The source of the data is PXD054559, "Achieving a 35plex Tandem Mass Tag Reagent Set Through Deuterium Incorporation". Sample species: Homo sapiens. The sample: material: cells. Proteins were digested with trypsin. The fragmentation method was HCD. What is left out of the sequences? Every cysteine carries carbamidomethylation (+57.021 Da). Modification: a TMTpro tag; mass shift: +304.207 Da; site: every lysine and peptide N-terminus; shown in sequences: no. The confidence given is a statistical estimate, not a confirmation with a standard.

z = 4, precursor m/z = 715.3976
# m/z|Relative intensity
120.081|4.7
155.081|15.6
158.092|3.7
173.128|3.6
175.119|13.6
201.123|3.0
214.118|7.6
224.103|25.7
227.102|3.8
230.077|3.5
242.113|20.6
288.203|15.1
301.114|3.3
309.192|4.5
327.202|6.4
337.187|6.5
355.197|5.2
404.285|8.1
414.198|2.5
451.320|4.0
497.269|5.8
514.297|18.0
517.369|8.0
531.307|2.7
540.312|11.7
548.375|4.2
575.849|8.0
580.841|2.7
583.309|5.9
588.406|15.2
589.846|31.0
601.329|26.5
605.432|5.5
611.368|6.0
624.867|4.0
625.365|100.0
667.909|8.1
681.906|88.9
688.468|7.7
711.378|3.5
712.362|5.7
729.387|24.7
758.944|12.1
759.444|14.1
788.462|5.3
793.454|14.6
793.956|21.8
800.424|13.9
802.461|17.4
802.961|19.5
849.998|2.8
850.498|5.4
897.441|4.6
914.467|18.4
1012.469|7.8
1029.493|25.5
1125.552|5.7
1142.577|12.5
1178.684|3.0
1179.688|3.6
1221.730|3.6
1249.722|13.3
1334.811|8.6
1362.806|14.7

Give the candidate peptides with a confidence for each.
#1 GRPYTLSVALPGSILDNAQSPELR - 99%

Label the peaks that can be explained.
y1 = 175.119, y2 = 288.203, y4 = 514.297, y5 = 601.329, y6 = 729.387, y7 = 800.424, y8 = 914.467, y9 = 1029.493, y10 = 1142.577, b7^2 = 540.312, b8 = 1178.684, b8^2 = 589.846, b9 = 1249.722, b9^2 = 625.365, b10 = 1362.806, b10^2 = 681.906, b12^2 = 758.944, b13^2 = 802.461, y1-NH3 = 158.092, y4-NH3 = 497.269, y6-H2O = 711.378, y6-NH3 = 712.362, y8-NH3 = 897.441, y9-NH3 = 1012.469, y10-NH3 = 1125.552, b7-H2O^2 = 531.307, b8-H2O^2 = 580.841, b13-H2O^2 = 793.454, b14-H2O^2 = 849.998, a9 = 1221.730, a10 = 1334.811, internal PG = 155.081, internal LS-CO = 173.128, internal LS = 201.123, internal PGS-H2O = 224.103, internal PE = 227.102, internal DN = 230.077, internal PGS = 242.113, internal DNA = 301.114, internal LPGS = 355.197, internal LDNA = 414.198, internal PGSILD = 583.309, b12^2+i = 759.444, b13-H2O^2+i = 793.956, b13^2+i = 802.961, b14-H2O^2+i = 850.498, b8+i = 1179.688

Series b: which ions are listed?
b7, b8, b9, b10, b12 and b13.

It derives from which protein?
28S rRNA (uridine-N(3))-methyltransferase (SPOUT1, Q5T280), residues 70 to 93.